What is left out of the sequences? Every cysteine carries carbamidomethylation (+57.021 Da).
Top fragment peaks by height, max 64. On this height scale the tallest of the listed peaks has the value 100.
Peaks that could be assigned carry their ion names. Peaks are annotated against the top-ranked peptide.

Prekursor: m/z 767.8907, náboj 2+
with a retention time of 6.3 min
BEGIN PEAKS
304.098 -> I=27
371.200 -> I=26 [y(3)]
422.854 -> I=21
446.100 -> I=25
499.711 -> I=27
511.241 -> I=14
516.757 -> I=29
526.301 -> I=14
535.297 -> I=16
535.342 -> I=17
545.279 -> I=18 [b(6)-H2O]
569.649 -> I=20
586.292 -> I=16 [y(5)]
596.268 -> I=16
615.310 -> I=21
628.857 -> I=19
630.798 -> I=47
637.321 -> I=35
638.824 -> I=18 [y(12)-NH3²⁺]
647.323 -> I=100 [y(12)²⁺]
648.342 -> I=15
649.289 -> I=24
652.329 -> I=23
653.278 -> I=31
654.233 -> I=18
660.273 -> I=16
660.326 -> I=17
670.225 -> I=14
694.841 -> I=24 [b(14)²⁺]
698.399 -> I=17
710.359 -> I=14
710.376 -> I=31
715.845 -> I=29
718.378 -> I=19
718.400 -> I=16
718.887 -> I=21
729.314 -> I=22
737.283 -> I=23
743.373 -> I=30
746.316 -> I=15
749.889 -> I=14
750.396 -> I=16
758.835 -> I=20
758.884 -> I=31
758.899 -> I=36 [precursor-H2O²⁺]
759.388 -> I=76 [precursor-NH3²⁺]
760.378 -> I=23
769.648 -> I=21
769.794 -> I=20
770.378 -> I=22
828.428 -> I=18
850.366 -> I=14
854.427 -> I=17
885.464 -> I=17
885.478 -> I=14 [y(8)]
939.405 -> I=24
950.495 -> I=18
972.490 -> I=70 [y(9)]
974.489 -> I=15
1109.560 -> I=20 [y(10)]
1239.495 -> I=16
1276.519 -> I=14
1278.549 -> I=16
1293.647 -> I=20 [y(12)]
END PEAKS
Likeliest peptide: AGLPSHSSVISQHSK
How sure: 75%

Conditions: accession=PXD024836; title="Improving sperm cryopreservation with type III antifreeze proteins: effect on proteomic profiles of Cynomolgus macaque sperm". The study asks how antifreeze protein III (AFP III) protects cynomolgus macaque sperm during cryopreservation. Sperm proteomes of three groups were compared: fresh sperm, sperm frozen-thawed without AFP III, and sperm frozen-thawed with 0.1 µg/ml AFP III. Proteolysis was carried out with trypsin. Source instrument: timsTOF Pro.